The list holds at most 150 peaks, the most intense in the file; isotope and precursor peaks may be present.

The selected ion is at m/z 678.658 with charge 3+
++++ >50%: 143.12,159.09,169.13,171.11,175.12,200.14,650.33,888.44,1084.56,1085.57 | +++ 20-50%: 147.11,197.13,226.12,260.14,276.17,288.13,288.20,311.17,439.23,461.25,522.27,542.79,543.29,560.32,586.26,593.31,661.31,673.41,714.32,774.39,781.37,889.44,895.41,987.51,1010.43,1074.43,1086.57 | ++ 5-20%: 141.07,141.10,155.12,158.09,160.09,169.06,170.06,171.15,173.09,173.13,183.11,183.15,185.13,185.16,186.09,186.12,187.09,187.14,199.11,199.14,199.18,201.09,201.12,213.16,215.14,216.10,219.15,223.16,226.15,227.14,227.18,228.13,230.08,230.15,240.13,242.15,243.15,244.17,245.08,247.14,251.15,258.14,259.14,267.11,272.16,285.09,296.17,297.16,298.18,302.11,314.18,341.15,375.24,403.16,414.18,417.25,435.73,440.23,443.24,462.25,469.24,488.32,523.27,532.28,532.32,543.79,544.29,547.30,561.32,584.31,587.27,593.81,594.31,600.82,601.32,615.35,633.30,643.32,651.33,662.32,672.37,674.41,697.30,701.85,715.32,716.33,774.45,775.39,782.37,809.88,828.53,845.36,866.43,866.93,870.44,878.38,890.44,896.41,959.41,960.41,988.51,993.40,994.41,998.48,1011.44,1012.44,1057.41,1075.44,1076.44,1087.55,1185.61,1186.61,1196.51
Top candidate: ANKFVITWDNMQM[Oxidation]YTR
Probability: 0.99
Mods: oxidation on M13; Molecular formula: C90H136N24O26S2; Share of listed intensity explained: 37%; Bond coverage: 14 of 15; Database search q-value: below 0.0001; Organism: Aliivibrio salmonicida; Observed mass: 2032.952 Da; Order not fixed by the main ion series: A1-N2
Annotated peaks: 175.12 = y1 | 276.17 = y2 | 439.23 = y3 | 586.26 = y4 | 714.32 = y5 | 845.36 = y6 | 959.41 = y7 | 1074.43 = y8 | 186.09 = b2 | 314.18 = b3 | 461.25 = b4 | 560.32 = b5 | 673.41 = b6 | 774.45 = b7 | 259.14 = y2-17 | 522.27 = y4-64 | 650.33 = y5-64 | 697.30 = y5-17 | 781.37 = y6-64 | 414.18 = y6-18^2+ | 895.41 = y7-64 | 1010.43 = y8-64 | 1057.41 = y8-17 | 1196.51 = y9-64 | 169.06 = b2-17 | 296.17 = b3-18 | 297.16 = b3-17 | 443.24 = b4-18 | 158.09 = a2 | 532.32 = a5 | 375.24 = internal KFV | 403.16 = internal TWD | 488.32 = internal KFVI | 159.09 = immonium W | 160.09 = immonium W isotope | 440.23 = y3 isotope | 462.25 = b4 isotope | 523.27 = y4-64 isotope | 561.32 = b5 isotope | 587.27 = y4 isotope | 651.33 = y5-64 isotope | 674.41 = b6 isotope | 715.32 = y5 isotope | 716.33 = y5 2nd isotope | 782.37 = y6-64 isotope | 896.41 = y7-64 isotope | 960.41 = y7 isotope | 1011.44 = y8-64 isotope | 1012.44 = y8-64 2nd isotope | 1075.44 = y8 isotope | 1076.44 = y8 2nd isotope
Apparently also in the isolation window: GITPVNIEDELR [z=2] - 171.11 = b2 | 272.16 = b3 | 288.20 = y2 | 417.25 = y3 | 532.28 = y4 | 661.31 = y5 | 888.44 = y7 | 987.51 = y8 | 1084.56 = y9 | 1185.61 = y10

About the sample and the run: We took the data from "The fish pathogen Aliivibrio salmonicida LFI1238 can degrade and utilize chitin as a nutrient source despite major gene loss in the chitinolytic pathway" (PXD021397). The origin of the sample is Aliivibrio salmonicida LFI1238. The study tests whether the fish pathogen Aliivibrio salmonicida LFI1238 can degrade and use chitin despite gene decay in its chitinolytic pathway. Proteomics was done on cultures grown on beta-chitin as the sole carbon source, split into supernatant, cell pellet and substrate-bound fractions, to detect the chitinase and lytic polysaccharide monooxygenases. Recorded for this sample: strain: LFI1238; medium: minimal medium with 1% beta-chitin as sole carbon source; time: mid-exponential phase. Cleavage enzyme: trypsin. The fragmentation method was HCD, and the measurements were made on Q Exactive.